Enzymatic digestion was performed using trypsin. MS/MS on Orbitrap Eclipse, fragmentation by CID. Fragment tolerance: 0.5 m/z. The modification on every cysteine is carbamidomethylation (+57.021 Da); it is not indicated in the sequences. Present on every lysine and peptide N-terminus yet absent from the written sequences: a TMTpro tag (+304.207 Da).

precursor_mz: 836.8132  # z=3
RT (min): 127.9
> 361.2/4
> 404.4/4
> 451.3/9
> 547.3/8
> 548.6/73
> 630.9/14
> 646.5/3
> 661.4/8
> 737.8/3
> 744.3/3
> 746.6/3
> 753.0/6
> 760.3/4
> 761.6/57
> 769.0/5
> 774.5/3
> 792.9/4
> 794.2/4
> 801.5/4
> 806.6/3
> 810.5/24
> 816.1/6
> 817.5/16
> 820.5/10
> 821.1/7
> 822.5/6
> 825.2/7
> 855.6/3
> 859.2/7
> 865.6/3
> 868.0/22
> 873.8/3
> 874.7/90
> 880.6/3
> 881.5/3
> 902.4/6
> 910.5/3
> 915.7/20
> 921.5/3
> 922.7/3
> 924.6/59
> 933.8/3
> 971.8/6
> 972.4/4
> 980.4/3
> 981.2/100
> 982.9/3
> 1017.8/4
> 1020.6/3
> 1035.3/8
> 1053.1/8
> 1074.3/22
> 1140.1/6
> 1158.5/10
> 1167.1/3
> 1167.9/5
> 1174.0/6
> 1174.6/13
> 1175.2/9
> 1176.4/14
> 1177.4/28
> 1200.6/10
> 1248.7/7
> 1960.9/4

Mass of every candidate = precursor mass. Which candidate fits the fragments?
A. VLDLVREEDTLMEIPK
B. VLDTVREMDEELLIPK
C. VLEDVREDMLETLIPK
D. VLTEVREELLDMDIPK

Choose C, VLEDVREDMLETLIPK. The matched b and y ions number 11 for A, 13 for B, 19 for C and 13 for D.

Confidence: 0.99
Matched peaks:
| m/z | ion |
|---|---|
| 451.3 | y1 |
| 548.6 | y2 |
| 661.4 | y3 |
| 774.5 | y4 |
| 1248.7 | y8 |
| 825.2 | y11++ |
| 874.7 | y12++ |
| 1053.1 | y15++ |
| 404.4 | b1 |
| 646.5 | b3 |
| 761.6 | b4 |
| 630.9 | b8++ |
| 753.0 | b10++ |
| 817.5 | b11++ |
| 868.0 | b12++ |
| 924.6 | b13++ |
| 981.2 | b14++ |
| 816.1 | y11-H2O++ |
| 865.6 | y12-H2O++ |
| 915.7 | b13-H2O++ |
| 1020.6 | b15-H2O++ |